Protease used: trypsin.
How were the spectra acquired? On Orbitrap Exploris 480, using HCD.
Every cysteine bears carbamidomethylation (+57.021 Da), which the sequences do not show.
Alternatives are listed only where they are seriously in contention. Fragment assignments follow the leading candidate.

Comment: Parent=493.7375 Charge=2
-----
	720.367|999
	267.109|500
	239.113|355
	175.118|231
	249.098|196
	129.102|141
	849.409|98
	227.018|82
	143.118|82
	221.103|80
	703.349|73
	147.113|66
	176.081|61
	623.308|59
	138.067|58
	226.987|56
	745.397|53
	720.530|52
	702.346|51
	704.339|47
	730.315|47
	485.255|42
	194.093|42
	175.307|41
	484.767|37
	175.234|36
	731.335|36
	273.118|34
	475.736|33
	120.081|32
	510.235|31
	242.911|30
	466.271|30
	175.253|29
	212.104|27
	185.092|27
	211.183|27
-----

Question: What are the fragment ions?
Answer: 175.118 y1 +R, 510.235 y4 +GYD, 623.308 y5 +I, 720.367 y6 +P, 849.409 y7 +E, 267.109 b2 +HE, 273.118 y2-NH3, 249.098 b2-H2O, 239.113 a2

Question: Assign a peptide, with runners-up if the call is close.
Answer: HEPIGYDR
Conf.: very high
Not ruled out: none in contention

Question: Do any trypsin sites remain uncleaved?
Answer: No, none.

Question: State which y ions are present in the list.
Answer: y1, y4, y5, y6 and y7.

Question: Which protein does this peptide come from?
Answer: Nucleosome-remodeling factor subunit BPTF (BPTF, Q12830), residues 458 to 465.